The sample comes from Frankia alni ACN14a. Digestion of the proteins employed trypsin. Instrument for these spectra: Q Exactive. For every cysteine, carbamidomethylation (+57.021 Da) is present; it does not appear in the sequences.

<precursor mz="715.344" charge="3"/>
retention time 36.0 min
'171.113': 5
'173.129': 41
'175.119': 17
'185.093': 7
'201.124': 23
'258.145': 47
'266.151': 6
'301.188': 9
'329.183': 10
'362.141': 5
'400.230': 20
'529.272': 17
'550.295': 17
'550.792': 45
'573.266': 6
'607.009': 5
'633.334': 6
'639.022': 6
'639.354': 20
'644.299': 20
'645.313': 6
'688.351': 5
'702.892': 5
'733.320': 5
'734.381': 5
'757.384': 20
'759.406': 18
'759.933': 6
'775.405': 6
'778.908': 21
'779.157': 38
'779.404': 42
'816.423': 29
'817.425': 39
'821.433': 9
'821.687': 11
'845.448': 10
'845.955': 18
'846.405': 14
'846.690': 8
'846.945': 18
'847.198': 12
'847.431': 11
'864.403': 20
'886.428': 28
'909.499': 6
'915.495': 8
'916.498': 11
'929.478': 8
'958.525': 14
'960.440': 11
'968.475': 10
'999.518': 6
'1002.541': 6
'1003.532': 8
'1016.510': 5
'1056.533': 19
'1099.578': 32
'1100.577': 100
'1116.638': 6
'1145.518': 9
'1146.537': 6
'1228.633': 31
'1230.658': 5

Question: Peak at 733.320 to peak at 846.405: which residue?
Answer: gap=113.085; residue=leucine or isoleucine (L/I); residue mass=113.084

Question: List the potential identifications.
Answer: SDGRDTTLNQGLELDEPQR, 0.99

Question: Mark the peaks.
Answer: y1 175.119, internal TLN 329.183, y3 400.230, y4 529.272, b11++ 573.266, y5 644.299, b7 733.320, y6 757.384, b8 846.405, b16-NH3++ 864.403, y7 886.428, b9 960.440, y8 999.518, y9 1056.533, b11 1145.518

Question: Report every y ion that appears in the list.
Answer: y1, y3, y4, y5, y6, y7, y8 and y9.

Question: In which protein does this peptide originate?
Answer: Phytanoyl-CoA dioxygenase (FRAAL0297, Q0RTX3), residues 153 to 171.

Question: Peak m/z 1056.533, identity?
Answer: It is y9 at m/z 1056.533: the last 9 residues (GLELDEPQR), charge 1+.

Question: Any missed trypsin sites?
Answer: Yes, 1: after R4.